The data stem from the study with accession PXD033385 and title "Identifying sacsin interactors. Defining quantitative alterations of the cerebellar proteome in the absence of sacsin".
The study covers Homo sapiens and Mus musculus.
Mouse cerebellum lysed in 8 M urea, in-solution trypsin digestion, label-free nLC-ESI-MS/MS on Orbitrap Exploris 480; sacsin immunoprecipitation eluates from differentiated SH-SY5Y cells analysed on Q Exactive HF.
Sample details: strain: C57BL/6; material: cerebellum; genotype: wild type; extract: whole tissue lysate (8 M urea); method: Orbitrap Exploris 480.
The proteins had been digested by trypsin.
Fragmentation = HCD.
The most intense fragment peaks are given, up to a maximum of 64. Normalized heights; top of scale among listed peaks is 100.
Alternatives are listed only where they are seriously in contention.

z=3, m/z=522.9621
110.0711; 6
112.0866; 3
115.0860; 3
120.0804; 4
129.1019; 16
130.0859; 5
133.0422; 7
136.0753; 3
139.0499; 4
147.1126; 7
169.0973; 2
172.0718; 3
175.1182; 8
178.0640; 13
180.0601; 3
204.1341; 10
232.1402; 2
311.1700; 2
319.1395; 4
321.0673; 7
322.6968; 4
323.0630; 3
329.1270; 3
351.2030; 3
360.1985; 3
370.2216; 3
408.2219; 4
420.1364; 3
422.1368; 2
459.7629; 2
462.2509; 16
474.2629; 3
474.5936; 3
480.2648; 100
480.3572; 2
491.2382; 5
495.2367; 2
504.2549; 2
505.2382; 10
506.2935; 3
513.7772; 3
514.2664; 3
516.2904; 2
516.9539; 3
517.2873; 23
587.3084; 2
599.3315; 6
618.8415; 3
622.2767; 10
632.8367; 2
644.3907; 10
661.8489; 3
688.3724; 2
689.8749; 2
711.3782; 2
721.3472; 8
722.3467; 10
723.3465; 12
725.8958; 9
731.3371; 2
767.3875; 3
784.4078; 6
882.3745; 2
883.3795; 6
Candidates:
#1 VNRWGPGRPPFRK | 0.99
Modifications: none; Molecular formula: C72H111N25O15; Cleavages seen: 6 of 12; Precursor neutral mass: 1565.864 Da; Residues the ladder does not order: V1-R3, G5-G7, P9-F11
Peak identities: 517.2873 is parent-NH3+++, 462.2509 is b8++, 129.1019 is y1-H2O, 644.3907 is y5, 725.8958 is y12-NH3++, 147.1126 is y1, 599.3315 is y10++, 130.0859 is y1-NH3, 120.0804 is imm F, 322.6968 is y5++, 767.3875 is b7, 506.2935 is y9++, 516.9539 is parent-H2O+++, 112.0866 is imm R-NH3, 370.2216 is b3, 632.8367 is b11++